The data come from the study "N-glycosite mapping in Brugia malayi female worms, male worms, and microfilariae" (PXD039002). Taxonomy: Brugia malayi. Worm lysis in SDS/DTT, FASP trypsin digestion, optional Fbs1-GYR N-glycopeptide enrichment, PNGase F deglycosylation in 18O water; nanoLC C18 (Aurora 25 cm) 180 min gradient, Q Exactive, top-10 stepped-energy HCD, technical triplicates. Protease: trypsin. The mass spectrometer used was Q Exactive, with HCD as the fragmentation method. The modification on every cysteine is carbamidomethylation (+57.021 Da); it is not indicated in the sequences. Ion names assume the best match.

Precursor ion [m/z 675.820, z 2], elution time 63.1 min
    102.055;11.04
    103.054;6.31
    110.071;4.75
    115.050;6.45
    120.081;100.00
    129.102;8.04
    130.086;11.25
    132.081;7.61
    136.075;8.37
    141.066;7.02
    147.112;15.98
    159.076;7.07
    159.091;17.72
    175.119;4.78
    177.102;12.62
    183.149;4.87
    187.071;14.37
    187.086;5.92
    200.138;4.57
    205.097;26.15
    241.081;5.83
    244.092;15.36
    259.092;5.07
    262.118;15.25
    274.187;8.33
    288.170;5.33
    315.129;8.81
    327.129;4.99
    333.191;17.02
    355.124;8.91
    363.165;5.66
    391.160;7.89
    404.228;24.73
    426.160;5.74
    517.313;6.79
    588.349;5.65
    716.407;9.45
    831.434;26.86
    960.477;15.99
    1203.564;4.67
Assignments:
  120.081 F immonium
  831.434 y8
  205.097 b2
  404.228 y3
  159.091 W immonium
  333.191 y2
  960.477 y9
  147.112 y1
  244.092 internal GGE
  262.118 b3
  187.071 internal GE
  177.102 a2
  130.086 y1-17
  102.055 E immonium
  716.407 y7
  315.129 internal N[Deamidated]GAA
  129.102 y1-18
  391.160 b4
  159.076 internal GE-28
  517.313 y4
  115.050 internal GG
  187.086 b2-18
  241.081 internal EE-18
  363.165 a4
  588.349 y5
  259.092 internal EE
  1203.564 y12
Hits:
1. FGGEEN[Deamidated]GAAIAWK: firm
PTMs: deamidation on N6
Formula: C61H87N15O20
Calculated monoisotopic mass: 1349.6252 Da
Share of listed intensity explained: 83%
Bonds covered: 11 of 12
Neutral mass: 1349.625 Da
Order taken from the database: G7-A8